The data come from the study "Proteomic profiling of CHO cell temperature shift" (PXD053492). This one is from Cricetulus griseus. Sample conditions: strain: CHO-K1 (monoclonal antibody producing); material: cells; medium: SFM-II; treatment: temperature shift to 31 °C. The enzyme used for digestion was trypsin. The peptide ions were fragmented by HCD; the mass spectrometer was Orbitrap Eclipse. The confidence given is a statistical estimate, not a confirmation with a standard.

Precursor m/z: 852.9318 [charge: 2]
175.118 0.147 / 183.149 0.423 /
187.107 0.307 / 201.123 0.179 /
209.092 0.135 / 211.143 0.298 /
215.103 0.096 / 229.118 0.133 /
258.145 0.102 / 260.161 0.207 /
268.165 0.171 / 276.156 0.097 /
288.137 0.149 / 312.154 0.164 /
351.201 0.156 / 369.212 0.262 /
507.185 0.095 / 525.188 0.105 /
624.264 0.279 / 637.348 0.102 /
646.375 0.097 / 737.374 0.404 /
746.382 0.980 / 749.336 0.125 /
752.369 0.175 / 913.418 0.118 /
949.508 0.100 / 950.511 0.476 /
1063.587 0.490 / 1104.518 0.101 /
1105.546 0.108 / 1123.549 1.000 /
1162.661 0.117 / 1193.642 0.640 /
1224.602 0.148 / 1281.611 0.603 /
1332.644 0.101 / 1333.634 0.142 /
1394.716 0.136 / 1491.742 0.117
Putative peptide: EPDSNVIVVDWLYR (good, 90%)
Modified residues: none
Precursor error: -1.7 ppm
Bond coverage: 6 of 13
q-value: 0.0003
Measured neutral mass: 1703.849 Da
Stretches of unproven order: E1-N5, W11-Y13
Ion assignments:
175.118 0.147 <y1> / 183.149 0.423 <none> /
187.107 0.307 <none> / 201.123 0.179 <none> /
209.092 0.135 <b2-H2O> / 211.143 0.298 <none> /
215.103 0.096 <none> / 229.118 0.133 <none> /
258.145 0.102 <none> / 260.161 0.207 <none> /
268.165 0.171 <none> / 276.156 0.097 <none> /
288.137 0.149 <none> / 312.154 0.164 <none> /
351.201 0.156 <none> / 369.212 0.262 <none> /
507.185 0.095 <none> / 525.188 0.105 <b5-H2O> /
624.264 0.279 <b6-H2O> / 637.348 0.102 <y4> /
646.375 0.097 <none> / 737.374 0.404 <none> /
746.382 0.980 <none> / 749.336 0.125 <none> /
752.369 0.175 <y5> / 913.418 0.118 <none> /
949.508 0.100 <none> / 950.511 0.476 <y7> /
1063.587 0.490 <y8> / 1104.518 0.101 <none> /
1105.546 0.108 <none> / 1123.549 1.000 <none> /
1162.661 0.117 <y9> / 1193.642 0.640 <none> /
1224.602 0.148 <none> / 1281.611 0.603 <none> /
1332.644 0.101 <none> / 1333.634 0.142 <none> /
1394.716 0.136 <none> / 1491.742 0.117 <none>